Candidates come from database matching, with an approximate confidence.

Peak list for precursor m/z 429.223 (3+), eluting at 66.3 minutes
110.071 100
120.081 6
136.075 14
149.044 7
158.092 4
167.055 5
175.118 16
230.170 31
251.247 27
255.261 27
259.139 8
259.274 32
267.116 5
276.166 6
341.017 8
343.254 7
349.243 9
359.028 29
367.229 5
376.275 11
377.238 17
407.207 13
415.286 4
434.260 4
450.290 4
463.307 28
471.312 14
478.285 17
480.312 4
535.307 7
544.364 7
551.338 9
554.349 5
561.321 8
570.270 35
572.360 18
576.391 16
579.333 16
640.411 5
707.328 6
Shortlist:
1. (+229.16)-FTTHYMTR (prob. 99%)
Elemental formula: C55[13C]4H89N14[15N]O15S | Calculated monoisotopic mass: 1284.6488 Da | Explained intensity: 53% | Bonds covered: 7 of 7 | Protein: Protein phosphatase 1 regulatory subunit 32 (MGAL_10B083336, A0A8B6DUH0) | Organism: Mytilus galloprovincialis | Measured neutral mass: 1284.647 Da | Order not fixed by the main ion series: none
Fragment assignments:
  110.071 immonium H
  570.270 y4
  230.170 whole tag
  478.285 b2
  377.238 b1
  175.118 y1
  579.333 b3
  136.075 immonium Y
  407.207 y3
  349.243 a1
  551.338 a3
  561.321 b3-H2O
  259.139 y2-NH3
  120.081 immonium F
  707.328 y5
  276.166 y2
  450.290 a2
  158.092 y1-NH3

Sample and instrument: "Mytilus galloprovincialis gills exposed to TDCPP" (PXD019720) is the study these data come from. Sample species: Mytilus galloprovincialis. Sample conditions: run type: fraction series; material: gills; mixed conditions: control, solvent control (acetone) and TDCPP 10 µg/L at 7 and 28 days; extract: high pH reversed-phase peptide fraction; fraction: fraction 7. The peptides come from proteins digested with trypsin. Instrument used: LTQ Orbitrap Elite.